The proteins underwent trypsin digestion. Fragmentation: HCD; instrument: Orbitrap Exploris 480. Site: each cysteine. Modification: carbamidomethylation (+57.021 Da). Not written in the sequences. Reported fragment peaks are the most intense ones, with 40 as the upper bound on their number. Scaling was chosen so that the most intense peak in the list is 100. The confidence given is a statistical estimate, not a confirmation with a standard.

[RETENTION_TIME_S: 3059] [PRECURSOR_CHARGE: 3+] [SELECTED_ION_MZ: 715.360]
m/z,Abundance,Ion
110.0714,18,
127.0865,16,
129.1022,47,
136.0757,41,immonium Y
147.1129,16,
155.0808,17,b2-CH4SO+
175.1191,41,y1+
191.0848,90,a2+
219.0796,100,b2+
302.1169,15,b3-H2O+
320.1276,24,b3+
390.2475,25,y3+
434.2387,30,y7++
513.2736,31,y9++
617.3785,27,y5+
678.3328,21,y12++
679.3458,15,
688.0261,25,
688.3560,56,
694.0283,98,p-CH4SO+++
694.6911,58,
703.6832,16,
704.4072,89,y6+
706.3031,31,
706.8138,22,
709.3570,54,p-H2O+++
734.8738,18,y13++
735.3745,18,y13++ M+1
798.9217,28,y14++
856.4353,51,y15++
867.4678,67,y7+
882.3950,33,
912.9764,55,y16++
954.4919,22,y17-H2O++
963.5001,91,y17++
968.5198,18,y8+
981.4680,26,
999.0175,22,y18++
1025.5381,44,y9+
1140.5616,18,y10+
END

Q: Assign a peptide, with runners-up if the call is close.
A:
1. M(ox)ATIDKLTNDGTYSNLSKR (99%)